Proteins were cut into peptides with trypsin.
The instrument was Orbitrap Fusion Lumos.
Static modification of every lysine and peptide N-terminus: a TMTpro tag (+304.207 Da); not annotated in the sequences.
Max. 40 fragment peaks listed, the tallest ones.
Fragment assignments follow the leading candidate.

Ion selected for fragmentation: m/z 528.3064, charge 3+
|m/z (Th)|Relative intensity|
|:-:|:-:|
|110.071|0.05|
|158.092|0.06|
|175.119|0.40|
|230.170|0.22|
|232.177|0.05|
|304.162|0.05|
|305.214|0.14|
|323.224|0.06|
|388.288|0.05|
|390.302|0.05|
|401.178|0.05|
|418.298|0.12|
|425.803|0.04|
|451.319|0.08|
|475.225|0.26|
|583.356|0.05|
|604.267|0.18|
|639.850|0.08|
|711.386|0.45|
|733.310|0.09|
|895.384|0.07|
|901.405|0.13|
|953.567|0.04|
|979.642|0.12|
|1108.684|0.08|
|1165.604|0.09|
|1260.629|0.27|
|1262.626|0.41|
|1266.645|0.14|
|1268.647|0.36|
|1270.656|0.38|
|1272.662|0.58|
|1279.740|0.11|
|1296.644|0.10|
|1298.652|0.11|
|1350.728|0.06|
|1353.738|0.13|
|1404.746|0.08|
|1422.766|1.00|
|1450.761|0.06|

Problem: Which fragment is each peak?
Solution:
175.12  y1
304.16  y2
475.23  y4
604.27  y5
733.31  y6
1165.60  y7
418.30  b1
425.80  b2++
979.64  b3
1108.68  b4
583.36  b5++
1279.74  b6
158.09  y1-NH3
401.18  y3-NH3
390.30  a1
305.21  intact tag

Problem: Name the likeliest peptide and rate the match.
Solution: LKEEGNER 99%

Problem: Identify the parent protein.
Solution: Tetratricopeptide repeat protein 1 (Ttc1, Q91Z38), residues 119 to 126.